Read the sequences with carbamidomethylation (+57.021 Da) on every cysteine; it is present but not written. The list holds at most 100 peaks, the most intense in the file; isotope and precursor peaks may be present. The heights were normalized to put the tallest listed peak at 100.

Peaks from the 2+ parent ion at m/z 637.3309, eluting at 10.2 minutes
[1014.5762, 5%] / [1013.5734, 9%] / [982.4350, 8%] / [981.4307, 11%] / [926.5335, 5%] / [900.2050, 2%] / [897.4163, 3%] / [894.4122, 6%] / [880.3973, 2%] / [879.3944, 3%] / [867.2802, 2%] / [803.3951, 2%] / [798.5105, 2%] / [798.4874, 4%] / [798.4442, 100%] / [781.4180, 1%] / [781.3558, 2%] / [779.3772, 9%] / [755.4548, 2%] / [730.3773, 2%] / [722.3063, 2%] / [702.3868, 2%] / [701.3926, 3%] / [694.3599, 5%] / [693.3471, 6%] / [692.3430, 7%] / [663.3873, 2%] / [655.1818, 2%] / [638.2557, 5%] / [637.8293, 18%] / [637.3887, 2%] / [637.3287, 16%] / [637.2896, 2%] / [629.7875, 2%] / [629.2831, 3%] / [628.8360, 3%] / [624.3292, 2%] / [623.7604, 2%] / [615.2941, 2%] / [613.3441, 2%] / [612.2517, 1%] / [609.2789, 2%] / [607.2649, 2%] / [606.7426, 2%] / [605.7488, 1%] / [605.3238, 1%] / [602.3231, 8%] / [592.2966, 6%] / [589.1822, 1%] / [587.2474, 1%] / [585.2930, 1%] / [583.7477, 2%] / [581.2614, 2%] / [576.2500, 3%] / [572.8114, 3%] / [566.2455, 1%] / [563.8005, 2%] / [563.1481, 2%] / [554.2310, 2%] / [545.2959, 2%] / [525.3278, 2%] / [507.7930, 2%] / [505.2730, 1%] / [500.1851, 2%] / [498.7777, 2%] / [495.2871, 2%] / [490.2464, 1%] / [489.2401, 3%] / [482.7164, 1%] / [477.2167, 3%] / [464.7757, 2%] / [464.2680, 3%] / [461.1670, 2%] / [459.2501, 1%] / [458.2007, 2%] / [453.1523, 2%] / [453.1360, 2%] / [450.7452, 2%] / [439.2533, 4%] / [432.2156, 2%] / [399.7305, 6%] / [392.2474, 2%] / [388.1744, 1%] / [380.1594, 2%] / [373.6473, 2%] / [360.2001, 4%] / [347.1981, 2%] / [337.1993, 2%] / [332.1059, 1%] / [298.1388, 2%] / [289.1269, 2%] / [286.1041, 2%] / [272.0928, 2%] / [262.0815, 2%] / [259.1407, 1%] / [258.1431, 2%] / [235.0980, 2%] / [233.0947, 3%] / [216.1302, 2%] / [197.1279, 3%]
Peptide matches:
1. MESKPVLEGQR (prob. 99%)
PTMs: none; Precursor mass error: -1.9 ppm; Matched intensity: 50%; From protein: Complement C3-like (LOC110514149, A0A8K9XYJ8); Position in protein: 824-834
Assignments:
- int. PV, 197.1279
- a_2, 233.0947
- y_3, 360.2001
- y_7²⁺, 399.7305
- int. PVLE, 439.2533
- b_4-H2O, 458.2007
- y_4, 489.2401
- y_4+i, 490.2464
- y_9-NH3²⁺, 498.7777
- y_5-NH3, 585.2930
- y_5, 602.3231
- int. PVLEGQ, 624.3292
- precursor²⁺, 637.3287
- precursor²⁺+i, 637.8293
- y_6, 701.3926
- y_7-NH3, 781.4180
- y_7, 798.4442
- y_8, 926.5335
- y_9, 1013.5734
- y_9+i, 1014.5762

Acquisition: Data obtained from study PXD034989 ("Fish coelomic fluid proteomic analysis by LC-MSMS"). Proteins were proteolysed with trypsin. Acquisition instrument: timsTOF Pro.